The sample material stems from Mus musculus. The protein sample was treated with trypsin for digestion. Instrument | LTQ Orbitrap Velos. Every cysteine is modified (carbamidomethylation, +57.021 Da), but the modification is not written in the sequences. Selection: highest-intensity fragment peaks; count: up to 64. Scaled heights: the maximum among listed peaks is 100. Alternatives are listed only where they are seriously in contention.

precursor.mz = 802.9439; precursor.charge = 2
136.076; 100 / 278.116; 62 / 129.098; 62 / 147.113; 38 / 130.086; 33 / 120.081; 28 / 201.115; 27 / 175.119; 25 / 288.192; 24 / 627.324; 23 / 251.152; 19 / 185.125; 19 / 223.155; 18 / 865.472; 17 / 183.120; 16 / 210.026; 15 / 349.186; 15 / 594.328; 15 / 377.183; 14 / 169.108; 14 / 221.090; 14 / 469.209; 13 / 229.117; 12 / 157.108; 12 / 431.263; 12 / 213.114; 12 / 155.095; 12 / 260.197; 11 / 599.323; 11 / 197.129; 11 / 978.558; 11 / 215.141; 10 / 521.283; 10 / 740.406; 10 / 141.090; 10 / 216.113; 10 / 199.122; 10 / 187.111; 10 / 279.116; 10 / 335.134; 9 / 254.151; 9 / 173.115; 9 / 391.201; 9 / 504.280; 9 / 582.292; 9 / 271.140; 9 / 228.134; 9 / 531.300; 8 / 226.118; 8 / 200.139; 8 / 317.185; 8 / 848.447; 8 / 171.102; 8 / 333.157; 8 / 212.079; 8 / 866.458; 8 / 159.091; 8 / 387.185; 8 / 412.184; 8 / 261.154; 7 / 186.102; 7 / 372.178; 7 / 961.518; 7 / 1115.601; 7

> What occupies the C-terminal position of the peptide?
K (lysine).

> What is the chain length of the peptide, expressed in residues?
Residue count: 15.

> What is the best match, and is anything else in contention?
GGYVLHIGTIYGNLK, 99%

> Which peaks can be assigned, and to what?
y1-17 = 130.086, immonium Y = 136.076, y1 = 147.113, y2 = 260.197, b3 = 278.116, internal-YGN = 335.134, a4 = 349.186, b4 = 377.183, y4 = 431.263, y5 = 594.328, b6 = 627.324, b7 = 740.406, y8-17 = 848.447, y8 = 865.472, y9-17 = 961.518, y9 = 978.558, y10 = 1115.601

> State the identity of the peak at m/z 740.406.
At m/z 740.406 the ion is b7, which denotes the first 7 residues (GGYVLHI), charge 1+.

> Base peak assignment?
The ion immonium Y gives the peak at m/z 136.076; it corresponds to the immonium ion of tyrosine.